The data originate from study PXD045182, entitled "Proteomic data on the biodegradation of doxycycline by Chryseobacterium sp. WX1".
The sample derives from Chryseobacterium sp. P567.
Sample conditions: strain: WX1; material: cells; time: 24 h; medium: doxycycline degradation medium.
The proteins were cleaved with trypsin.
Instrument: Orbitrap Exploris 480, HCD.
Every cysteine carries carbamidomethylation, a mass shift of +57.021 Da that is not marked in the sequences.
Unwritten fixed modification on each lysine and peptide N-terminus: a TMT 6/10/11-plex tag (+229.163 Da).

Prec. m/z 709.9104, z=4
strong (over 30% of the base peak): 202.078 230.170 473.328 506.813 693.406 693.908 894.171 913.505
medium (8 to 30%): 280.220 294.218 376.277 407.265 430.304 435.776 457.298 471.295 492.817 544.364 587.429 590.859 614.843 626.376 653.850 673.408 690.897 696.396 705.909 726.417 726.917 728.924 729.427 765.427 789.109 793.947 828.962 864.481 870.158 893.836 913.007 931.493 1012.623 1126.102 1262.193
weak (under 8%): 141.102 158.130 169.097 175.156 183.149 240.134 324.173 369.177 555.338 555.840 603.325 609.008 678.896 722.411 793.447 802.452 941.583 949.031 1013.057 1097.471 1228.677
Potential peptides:
* KPEGAAPAAEAPKQ(deam)EEAPK (confidence 99%)
Modifications: deamidation on Q14
Molecular formula: C115[13C]16H214N26[15N]4O38
Monoisotopic mass: 2835.6153 Da
Error: -1.0 ppm
Explained intensity: 54%
Backbone bonds with an ion: 16 of 18
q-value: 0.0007
Neutral mass: 2835.612 Da
Residues whose order the peaks leave open: P2-E3, P12-K13
Fragment annotation:
506.813 → b6^2
230.170 → intact tag
693.908 → y8^2+i
473.328 → y2
693.406 → y8^2
471.295 → b5^2
587.429 → b1
294.218 → b1^2
590.859 → b8^2
1012.623 → b6
729.427 → y9^2+i
728.924 → y9^2
913.007 → y13^2
690.897 → b10^2
726.917 → b11^2+i
626.376 → b9^2
793.947 → y10^2+i
435.776 → b4^2
407.265 → b3^2
864.481 → y12^2
544.364 → y3
828.962 → y11^2
726.417 → b11^2
673.408 → y4
931.493 → y6
376.277 → y1
240.134 → int AAP
941.583 → b5
802.452 → y5
793.447 → y10^2
555.840 → b7^2+i
369.177 → int PAAE
555.338 → b7^2
609.008 → y13^3